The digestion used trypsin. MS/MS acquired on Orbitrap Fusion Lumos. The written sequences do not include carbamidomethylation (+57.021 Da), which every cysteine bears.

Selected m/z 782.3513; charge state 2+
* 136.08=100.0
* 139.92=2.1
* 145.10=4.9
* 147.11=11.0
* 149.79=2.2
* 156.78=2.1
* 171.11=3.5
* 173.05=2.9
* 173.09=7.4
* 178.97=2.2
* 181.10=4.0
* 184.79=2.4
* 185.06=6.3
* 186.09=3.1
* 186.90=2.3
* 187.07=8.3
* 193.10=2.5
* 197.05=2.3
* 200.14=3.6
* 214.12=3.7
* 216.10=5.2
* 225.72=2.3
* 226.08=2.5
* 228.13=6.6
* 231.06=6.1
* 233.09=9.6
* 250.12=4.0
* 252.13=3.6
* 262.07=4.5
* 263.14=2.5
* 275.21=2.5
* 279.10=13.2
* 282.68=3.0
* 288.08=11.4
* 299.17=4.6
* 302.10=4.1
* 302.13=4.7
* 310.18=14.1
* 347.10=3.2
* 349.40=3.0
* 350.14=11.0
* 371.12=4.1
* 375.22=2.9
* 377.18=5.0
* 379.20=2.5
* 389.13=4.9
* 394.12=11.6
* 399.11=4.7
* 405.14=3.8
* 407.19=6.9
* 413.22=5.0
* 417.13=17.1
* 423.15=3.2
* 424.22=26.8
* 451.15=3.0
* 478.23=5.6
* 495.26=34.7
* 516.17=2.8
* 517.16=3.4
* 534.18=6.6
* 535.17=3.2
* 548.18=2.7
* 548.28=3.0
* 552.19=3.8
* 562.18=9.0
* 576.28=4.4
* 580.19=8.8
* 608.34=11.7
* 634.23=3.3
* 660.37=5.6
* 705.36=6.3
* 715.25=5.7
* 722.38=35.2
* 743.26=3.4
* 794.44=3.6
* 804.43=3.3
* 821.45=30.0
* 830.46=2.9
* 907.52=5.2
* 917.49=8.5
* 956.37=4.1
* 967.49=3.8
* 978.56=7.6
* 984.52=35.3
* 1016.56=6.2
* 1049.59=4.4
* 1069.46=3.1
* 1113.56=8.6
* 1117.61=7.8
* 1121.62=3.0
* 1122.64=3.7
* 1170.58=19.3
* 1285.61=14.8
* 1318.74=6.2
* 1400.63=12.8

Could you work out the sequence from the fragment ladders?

In neutral form, the 2+ precursor at m/z 782.3513 has a mass of 1562.688 Da.

For the y series, read from the C-terminus and start from water plus a proton (19.018):
y1 147.11: +128.09 = K
y2 310.18: +163.07 = Y
y3 424.22: +114.04 = N
y4 495.26: +71.04 = A
y5 608.34: +113.08 = L/I
y6 722.38: +114.04 = N
y7 821.45: +99.07 = V
y8 984.52: +163.07 = Y
y9 1113.56: +129.04 = E
y10 1170.58: +57.02 = G
y11 1285.61: +115.03 = D
y12 1400.63: +115.02 = maybe D
Step from the final y ion to the whole peptide (MH+): 163.07 = Y

b-ion ladder, read starting at the N-terminus, from a single proton (1.007):
b2 279.10: +278.09 = a mass that would fit D + Y, or F + M, or M + M(+15.99)
b3 394.12: +115.02 = D
b4 451.15: +57.03 = G
b5 580.19: +129.04 = E
b6 743.26: +163.07 = Y
b8 956.37: +213.11 = a mass that would fit G + R, or N + V
b9 1069.46: +113.09 = L/I

Result: Y<115.02>DGEYVNLANYK, incomplete where a mass is shown. Leu and Ile weigh the same, so both are written L.

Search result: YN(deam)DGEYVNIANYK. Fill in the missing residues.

N(deam) weighs 115.027, for the gap of 115.02.
Its calculated mass is 1562.689 Da, and the precursor gives 1562.688.

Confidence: almost certain, 99%
Assignments: 147.11 = y1+ | 310.18 = y2+ | 424.22 = y3+ | 495.26 = y4+ | 608.34 = y5+ | 722.38 = y6+ | 821.45 = y7+ | 984.52 = y8+ | 1113.56 = y9+ | 1170.58 = y10+ | 1285.61 = y11+ | 1400.63 = y12+ | 279.10 = b2+ | 394.12 = b3+ | 451.15 = b4+ | 580.19 = b5+ | 743.26 = b6+ | 956.37 = b8+ | 1069.46 = b9+ | 407.19 = y3-NH3+ | 478.23 = y4-NH3+ | 705.36 = y6-NH3+ | 804.43 = y7-NH3+ | 967.49 = y8-NH3+ | 548.28 = y9-H2O++ | 262.07 = b2-NH3+ | 562.18 = b5-H2O+ | 423.15 = a4+ | 552.19 = a5+ | 173.05 = int. DG | 186.09 = int. AN | 187.07 = int. GE | 200.14 = int. NI-CO | 214.12 = int. VN | 228.13 = int. NI | 231.06 = int. N(deam)D | 263.14 = int. YV | 288.08 = int. N(deam)DG | 299.17 = int. NIA | 302.10 = int. DGE | 350.14 = int. GEY | 377.18 = int. YVN | 413.22 = int. NIAN | 417.13 = int. N(deam)DGE | 136.08 = immonium Y